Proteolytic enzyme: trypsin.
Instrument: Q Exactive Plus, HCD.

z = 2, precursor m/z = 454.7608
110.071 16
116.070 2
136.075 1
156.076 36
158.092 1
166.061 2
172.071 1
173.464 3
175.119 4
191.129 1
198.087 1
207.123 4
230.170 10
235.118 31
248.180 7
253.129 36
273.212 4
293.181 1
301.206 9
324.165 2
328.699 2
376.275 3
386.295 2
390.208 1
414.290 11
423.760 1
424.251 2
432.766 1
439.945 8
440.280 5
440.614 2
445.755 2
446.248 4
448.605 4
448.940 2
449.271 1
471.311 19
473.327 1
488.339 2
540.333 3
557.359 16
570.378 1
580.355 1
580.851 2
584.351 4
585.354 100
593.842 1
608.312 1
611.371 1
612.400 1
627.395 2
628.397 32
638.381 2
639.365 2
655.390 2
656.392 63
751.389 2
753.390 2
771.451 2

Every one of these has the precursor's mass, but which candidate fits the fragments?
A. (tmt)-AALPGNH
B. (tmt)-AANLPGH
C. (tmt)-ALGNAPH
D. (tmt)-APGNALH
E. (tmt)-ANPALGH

Result: C, (tmt)-ALGNAPH.

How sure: high
Peak identities: {"H immonium": 110.071, "y1+": 156.076, "internal GN": 172.071, "whole tag": 230.170, "y2-H2O+": 235.118, "y2+": 253.129, "a1+": 273.212, "b1+": 301.206, "y3+": 324.165, "a2+": 386.295, "b2+": 414.290, "prec-H2O++": 445.755, "prec-NH3++": 446.248, "b3+": 471.311, "a4+": 557.359, "b4+": 585.354, "y6+": 608.312, "a5+": 628.397, "b5-H2O+": 638.381, "b5-NH3+": 639.365, "b5+": 656.392}